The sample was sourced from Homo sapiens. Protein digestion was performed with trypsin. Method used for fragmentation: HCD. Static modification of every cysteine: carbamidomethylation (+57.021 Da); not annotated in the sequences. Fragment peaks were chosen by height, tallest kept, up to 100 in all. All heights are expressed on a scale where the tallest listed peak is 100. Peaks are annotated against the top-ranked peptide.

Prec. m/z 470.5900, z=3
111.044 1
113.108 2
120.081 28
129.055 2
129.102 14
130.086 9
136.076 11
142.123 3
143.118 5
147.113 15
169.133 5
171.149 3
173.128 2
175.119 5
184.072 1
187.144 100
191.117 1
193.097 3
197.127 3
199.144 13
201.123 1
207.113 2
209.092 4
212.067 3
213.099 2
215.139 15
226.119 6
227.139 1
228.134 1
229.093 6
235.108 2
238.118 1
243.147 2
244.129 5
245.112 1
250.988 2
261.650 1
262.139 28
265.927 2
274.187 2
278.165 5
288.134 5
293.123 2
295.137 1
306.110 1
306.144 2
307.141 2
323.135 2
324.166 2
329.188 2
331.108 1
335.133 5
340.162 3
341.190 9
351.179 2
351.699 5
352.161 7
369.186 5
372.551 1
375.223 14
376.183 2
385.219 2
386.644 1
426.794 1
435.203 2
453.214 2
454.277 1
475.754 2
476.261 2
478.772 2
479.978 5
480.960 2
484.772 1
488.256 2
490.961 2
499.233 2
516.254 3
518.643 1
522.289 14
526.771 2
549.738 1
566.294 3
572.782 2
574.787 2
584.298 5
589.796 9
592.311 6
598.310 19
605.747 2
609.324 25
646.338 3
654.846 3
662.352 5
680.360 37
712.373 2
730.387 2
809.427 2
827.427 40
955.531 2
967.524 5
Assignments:
y1	147.113
y2	262.139
y3	375.223
y4	522.289
y4++	261.650
y5	609.324
y6	680.360
y7	827.427
y8	955.531
y10++	592.311
b2	227.139
b6	730.387
y1-H2O	129.102
y1-NH3	130.086
y2-H2O	244.129
y2-NH3	245.112
y6-H2O	662.352
y9-NH3++	526.771
b5-NH3	566.294
b6-H2O	712.373
a2	199.144
int(SF-CO)	207.113
int(LN)	228.134
int(NN)	229.093
int(SF)	235.108
int(NK)	243.147
int(FAS-H2O)	288.134
int(FAS)	306.144
int(FID)	376.183
int(FASF)	453.214
immonium F	120.081
Best hit: [Acetyl]-ALNNKFASFIDK (90%)
Modifications: acetylation on the N-terminus
Molecular formula: C65H100N16O19
Calculated monoisotopic mass: 1408.7351 Da
Precursor mass error: +9.3 ppm
Bond coverage: 9 of 11
Precursor neutral mass: 1408.748 Da